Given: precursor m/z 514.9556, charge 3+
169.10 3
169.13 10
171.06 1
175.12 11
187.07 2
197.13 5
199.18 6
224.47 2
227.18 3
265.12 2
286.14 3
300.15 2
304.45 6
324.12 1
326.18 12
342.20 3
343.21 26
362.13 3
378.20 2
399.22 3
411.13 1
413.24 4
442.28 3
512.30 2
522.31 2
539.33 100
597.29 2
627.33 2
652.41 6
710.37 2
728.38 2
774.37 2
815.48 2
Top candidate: LLDAVDTYIPVPAR (almost certain, 99%)
Mods: none | Chemical formula: C71H115N17O21 | Intensity explained: 91% | Cleavages seen: 11 of 13 | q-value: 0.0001 | From protein: Elongation factor Tu, mitochondrial (TUFM, P49411) | Residues: 242-255 | Protein's organism: Homo sapiens
Interpreted peaks:
ion	m/z
internal PA	169.10
internal PV-CO	169.13
y1	175.12
internal DA	187.07
internal PV	197.13
a2	199.18
b2	227.18
internal TY	265.12
internal DAV	286.14
internal LDA	300.15
y3-NH3	326.18
b3	342.20
y3	343.21
internal TYI	378.20
internal LDAV	399.22
b4	413.24
y4	442.28
b5	512.30
y5	539.33
b6	627.33
y6	652.41
b7-H2O	710.37
b7	728.38
y7	815.48

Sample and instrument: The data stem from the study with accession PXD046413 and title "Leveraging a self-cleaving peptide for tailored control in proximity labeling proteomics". The sample analysed here came from Homo sapiens. Recorded for this sample: material: cells; extract: streptavidin pull-down of biotinylated proteins. The sample was digested using trypsin. Instrument | Q Exactive HF. Charge deconvolution was applied to those fragments whose charge was readable.